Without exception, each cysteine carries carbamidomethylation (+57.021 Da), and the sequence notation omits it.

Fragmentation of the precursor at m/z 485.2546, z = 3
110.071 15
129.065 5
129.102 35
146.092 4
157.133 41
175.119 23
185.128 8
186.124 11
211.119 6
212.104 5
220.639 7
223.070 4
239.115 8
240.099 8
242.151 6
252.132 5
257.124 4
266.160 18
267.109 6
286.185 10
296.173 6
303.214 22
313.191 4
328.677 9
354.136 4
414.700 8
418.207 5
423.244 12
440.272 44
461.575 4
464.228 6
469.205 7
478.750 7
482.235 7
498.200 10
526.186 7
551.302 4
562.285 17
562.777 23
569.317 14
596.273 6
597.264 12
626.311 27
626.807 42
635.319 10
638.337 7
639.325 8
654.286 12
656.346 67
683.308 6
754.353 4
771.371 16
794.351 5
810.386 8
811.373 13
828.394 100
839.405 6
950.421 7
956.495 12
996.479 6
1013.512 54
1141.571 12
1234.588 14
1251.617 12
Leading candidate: ALQQGKGDSEHKR, 0.99
Calculated mass: 1452.7433 Da | Explained intensity: 80% | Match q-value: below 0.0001 | From protein: Myosin-9 (MYH9, G1SL68) | Order not shown by the fragments: none
Fragment matches:
* 110.071 = imm H
* 157.133 = a2
* 175.119 = y1
* 185.128 = b2
* 186.124 = int GK
* 220.639 = y3 2+
* 239.115 = int EH-CO
* 242.151 = int LQ
* 257.124 = int QQ
* 266.160 = int HK
* 267.109 = int EH
* 286.185 = y2-NH3
* 303.214 = y2
* 313.191 = b3
* 328.677 = y5 2+
* 414.700 = y7 2+
* 423.244 = y3-NH3
* 440.272 = y3
* 461.575 = y12 3+
* 478.750 = y8 2+
* 482.235 = int SEHK
* 551.302 = y4-H2O
* 562.285 = y10-H2O 2+
* 562.777 = y10-NH3 2+
* 569.317 = y4
* 626.311 = y11-H2O 2+
* 626.807 = y11-NH3 2+
* 635.319 = y11 2+
* 638.337 = y5-H2O
* 639.325 = y5-NH3
* 656.346 = y5
* 754.353 = y6-NH3
* 771.371 = y6
* 810.386 = y7-H2O
* 811.373 = y7-NH3
* 828.394 = y7
* 956.495 = y8
* 996.479 = b10-H2O
* 1013.512 = y9
* 1141.571 = y10
* 1251.617 = y11-H2O

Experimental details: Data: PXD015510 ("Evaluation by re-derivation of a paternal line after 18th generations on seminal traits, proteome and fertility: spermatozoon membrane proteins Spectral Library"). The sample analysed here came from Oryctolagus cuniculus cuniculus. Recorded for this sample: strain: paternal line R; material: spermatozoa. Digest: trypsin. What were the spectra measured on? TripleTOF 5600.